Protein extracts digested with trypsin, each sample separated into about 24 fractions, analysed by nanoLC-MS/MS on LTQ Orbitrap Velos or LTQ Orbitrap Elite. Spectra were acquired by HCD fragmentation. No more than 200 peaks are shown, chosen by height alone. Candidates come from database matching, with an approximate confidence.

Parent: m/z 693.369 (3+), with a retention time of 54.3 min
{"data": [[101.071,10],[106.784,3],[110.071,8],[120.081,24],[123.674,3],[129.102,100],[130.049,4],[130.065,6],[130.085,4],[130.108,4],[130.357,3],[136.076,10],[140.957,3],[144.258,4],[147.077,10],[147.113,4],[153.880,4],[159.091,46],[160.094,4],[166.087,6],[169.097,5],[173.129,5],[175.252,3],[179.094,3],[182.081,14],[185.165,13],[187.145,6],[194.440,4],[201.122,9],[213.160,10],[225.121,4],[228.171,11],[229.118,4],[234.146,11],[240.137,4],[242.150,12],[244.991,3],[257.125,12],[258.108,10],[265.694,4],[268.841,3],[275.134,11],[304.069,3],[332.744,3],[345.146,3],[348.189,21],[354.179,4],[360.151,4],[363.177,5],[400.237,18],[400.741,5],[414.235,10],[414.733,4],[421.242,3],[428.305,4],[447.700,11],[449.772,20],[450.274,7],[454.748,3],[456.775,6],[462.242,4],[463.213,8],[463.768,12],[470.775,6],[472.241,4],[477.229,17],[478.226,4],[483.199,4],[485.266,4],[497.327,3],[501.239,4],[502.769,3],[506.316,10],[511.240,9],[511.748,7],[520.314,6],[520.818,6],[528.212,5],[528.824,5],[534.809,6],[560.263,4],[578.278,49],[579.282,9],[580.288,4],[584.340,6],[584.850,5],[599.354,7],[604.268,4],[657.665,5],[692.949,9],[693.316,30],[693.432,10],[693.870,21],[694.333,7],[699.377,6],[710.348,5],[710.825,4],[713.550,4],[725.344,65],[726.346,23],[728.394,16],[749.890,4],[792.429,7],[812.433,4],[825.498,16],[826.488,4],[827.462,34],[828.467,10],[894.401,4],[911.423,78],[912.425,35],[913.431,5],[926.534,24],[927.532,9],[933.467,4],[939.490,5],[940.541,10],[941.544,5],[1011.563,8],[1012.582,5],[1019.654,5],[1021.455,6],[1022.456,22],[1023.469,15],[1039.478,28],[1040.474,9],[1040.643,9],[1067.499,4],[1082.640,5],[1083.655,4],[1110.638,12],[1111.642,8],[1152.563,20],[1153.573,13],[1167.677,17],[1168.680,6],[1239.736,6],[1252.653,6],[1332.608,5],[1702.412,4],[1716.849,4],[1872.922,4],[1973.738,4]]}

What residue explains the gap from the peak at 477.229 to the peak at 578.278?
The gap amounts to 101.049; the matching residue is threonine (T) at residue mass 101.048.

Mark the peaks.
147.113 (y(1)); 234.146 (y(2)); 348.189 (y(3)); 477.229 (y(4)); 578.278 (y(5)); 725.344 (y(6)); 363.177 (y(6)++); 911.423 (y(7)); 1039.478 (y(8)); 1152.563 (y(9)); 228.171 (b(2)); 599.354 (b(5)); 728.394 (b(6)); 827.462 (b(7)); 414.235 (b(7)++); 926.534 (b(8)); 463.768 (b(8)++); 520.314 (b(9)++); 1167.677 (b(10)); 584.340 (b(10)++); 129.102 (y(1)-H2O); 130.085 (y(1)-NH3); 166.087 (y(3)-NH3++); 560.263 (y(5)-H2O); 894.401 (y(7)-NH3); 447.700 (y(7)-NH3++); 1022.456 (y(8)-NH3); 511.240 (y(8)-H2O++); 792.429 (b(13)-H2O++); 185.165 (internal-VL-CO); 201.122 (internal-EV-CO); 213.160 (internal-VL); 229.118 (internal-EV); 242.150 (internal-LQ); 101.071 (imm Q); 120.081 (imm F); 159.091 (imm W); 160.094 (imm W iso1); 414.733 (b(7)++ iso1); 520.818 (b(9)++ iso1); 579.282 (y(5) iso1); 580.288 (y(5) iso2); 726.346 (y(6) iso1); 828.467 (b(7) iso1); 912.425 (y(7) iso1); 913.431 (y(7) iso2); 927.532 (b(8) iso1); 1040.474 (y(8) iso1); 1153.573 (y(9) iso1); 1168.680 (b(10) iso1)

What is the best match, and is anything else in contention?
1. VKENKEVVLQWFTENSK | 99%

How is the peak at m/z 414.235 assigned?
At m/z 414.235 the ion is b(7)++, which denotes the first 7 residues (VKENKEV), charge 2+.